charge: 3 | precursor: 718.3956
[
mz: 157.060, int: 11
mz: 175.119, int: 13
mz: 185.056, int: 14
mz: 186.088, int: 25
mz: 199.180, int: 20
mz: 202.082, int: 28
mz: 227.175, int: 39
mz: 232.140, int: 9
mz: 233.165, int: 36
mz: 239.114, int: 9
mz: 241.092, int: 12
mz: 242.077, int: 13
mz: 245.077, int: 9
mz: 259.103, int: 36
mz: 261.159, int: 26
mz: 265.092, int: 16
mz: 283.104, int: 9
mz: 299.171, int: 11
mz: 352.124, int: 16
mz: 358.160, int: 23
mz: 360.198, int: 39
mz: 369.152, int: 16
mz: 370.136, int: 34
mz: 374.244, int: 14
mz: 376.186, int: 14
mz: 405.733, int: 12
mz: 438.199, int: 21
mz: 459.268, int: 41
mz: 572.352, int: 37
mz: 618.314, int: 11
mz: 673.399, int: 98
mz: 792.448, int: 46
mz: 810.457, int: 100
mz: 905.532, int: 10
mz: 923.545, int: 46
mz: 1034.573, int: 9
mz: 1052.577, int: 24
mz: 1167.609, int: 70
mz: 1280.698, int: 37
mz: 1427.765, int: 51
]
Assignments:
y8+ 810.46
y7+ 673.40
y11+ 1167.61
y13+ 1427.77
y8-H2O+ 792.45
y9+ 923.55
y5+ 459.27
IL internal 227.18
y4+ 360.20
y6+ 572.35
y12+ 1280.70
b3+ 259.10
LF-CO internal 233.17
b4-NH3+ 370.14
b2+ 202.08
LF internal 261.16
GQ internal 186.09
y10+ 1052.58
IDE internal 358.16
IL-CO internal 199.18
b4-H2O+ 369.15
b2-NH3+ 185.06
LLF internal 374.24
FID internal 376.19
y1+ 175.12
b3-NH3+ 242.08
b3-H2O+ 241.09
y8++ 405.73
GQI internal 299.17
y9-H2O+ 905.53
DE internal 245.08
y2+ 232.14
y10-H2O+ 1034.57
HT internal 239.11
Likeliest peptide: SNGQILLFIDELHTIVGAGR (confident)
Precursor error: +0.4 ppm | Bonds covered: 14 of 19 | Protein match: Chaperone protein ClpB (clpB, A0A0B6AXN6) | Residues: 274-293 | Protein's organism: Priestia megaterium

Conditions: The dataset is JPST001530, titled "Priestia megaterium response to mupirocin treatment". The specimen is from Priestia megaterium NBRC 15308 = ATCC 14581. Sample details: strain: NBRC 15308 (ATCC 14581). The peptides come from proteins digested with trypsin. Measured on Q Exactive.